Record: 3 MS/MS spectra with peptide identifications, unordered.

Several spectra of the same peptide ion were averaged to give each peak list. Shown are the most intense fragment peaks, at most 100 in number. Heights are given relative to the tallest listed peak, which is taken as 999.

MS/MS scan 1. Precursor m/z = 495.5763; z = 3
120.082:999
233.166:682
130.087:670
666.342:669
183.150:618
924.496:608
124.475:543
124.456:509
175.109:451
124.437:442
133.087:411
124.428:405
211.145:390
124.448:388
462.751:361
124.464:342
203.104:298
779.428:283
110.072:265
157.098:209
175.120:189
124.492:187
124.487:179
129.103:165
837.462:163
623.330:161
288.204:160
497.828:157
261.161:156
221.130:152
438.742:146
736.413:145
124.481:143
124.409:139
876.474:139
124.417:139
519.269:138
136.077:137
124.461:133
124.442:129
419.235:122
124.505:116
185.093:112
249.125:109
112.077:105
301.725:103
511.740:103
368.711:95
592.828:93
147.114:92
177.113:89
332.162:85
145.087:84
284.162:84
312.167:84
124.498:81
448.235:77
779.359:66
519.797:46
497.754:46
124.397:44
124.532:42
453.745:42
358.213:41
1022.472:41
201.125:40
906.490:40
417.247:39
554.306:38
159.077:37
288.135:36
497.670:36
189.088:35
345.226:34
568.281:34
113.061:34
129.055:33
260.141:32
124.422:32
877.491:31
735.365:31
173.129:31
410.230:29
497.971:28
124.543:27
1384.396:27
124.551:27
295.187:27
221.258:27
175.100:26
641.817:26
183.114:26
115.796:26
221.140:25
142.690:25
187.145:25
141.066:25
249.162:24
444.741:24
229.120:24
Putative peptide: TTFISTIS(+79.97)HELR
P(correct): 99%
Not ruled out: -
Order taken from the database: S5-S8
Annotation: 120.082 immonium F; 924.496 y8-H3PO4+; 175.109 a2+; 462.751 y8-H3PO4++; 203.104 b2+; 110.072 immonium H; 175.120 y1+; 837.462 y7-H3PO4+; 623.330 y5-H3PO4+; 288.204 y2+; 736.413 y6-H3PO4+; 419.235 y7-H3PO4++; 185.093 b2-H2O+; 511.740 y8++; 368.711 y6-H3PO4++; 592.828 y10-H3PO4++; 332.162 b3-H2O+; 312.167 y5-H3PO4++; 1022.472 y8+; 417.247 y3+; 554.306 y4+; 568.281 y9++; 641.817 y10++

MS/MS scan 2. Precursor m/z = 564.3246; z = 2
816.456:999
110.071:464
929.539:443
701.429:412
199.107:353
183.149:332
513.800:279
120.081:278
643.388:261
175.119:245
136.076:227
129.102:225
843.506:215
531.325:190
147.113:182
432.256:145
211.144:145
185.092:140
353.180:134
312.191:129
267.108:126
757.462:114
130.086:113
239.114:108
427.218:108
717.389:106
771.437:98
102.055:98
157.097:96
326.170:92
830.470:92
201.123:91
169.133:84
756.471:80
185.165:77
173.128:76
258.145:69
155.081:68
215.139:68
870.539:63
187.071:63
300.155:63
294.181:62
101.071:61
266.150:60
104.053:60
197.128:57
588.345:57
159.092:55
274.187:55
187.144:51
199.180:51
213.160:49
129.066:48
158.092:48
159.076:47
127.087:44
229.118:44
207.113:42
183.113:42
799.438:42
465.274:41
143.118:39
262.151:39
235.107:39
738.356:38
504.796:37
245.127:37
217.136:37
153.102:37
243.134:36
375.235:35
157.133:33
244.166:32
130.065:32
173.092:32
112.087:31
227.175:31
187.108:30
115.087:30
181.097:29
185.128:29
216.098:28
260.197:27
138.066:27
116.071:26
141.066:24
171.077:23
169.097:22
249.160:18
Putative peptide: TPLN(+0.98)GIVGLSR
P(correct): 99%
Not ruled out: -
Order taken from the database: G5-I6
Annotation: 816.456 y8+; 929.539 y9+; 701.429 y7+; 199.107 b2+; 513.800 y10++; 175.119 y1+; 531.325 y5+; 432.256 y4+; 312.191 b3+; 427.218 b4+; 326.170 internal-PLN(+0.98); 258.145 internal-GLS; 294.181 b3-H2O+; 158.092 y1-NH3+; 799.438 y8-NH3+; 465.274 y9++; 262.151 y2+; 504.796 y10-H2O++; 245.127 y2-NH3+; 375.235 y3+; 112.087 immonium R-NH3; 181.097 b2-H2O+

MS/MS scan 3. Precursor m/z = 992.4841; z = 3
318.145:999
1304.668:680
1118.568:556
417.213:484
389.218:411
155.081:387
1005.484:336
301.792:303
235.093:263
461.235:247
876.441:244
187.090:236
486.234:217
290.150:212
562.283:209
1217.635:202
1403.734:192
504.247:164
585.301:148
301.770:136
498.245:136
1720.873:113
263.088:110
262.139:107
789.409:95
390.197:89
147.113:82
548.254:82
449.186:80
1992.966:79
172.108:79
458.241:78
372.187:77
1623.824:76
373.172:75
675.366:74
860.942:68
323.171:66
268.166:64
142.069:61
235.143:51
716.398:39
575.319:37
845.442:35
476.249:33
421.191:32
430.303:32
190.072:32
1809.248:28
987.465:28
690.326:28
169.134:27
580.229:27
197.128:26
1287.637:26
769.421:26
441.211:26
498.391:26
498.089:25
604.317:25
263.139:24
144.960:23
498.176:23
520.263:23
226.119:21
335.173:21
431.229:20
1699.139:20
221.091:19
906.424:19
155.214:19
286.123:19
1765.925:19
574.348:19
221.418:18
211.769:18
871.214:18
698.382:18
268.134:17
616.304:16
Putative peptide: TDGLAVFEKM(+15.99)M(+15.99)PGYVSVLESNLTAQDK
P(correct): 99%
Not ruled out: -
Order taken from the database: T1-M11, G13-Y14
Annotation: 318.145 internal-PGY; 1304.668 y12+; 1118.568 y10+; 417.213 internal-PGYV; 155.081 internal-PG; 1005.484 y9+; 461.235 y4+; 876.441 y8+; 187.090 y3-NH3++; 562.283 y5+; 1217.635 y11+; 1403.734 y13+; 504.247 internal-PGYVS; 1720.873 y16+; 262.139 y2+; 789.409 y7+; 390.197 y3+; 147.113 y1+; 372.187 y3-H2O+; 1623.824 y15+; 373.172 y3-NH3+; 675.366 y6+; 860.942 y16++; 235.143 internal-YV-CO; 987.465 y9-H2O+; 1287.637 y12-NH3+; 263.139 internal-YV; 221.091 internal-GY

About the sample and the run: The sample originates from Escherichia coli. Spectra were acquired by HCD fragmentation.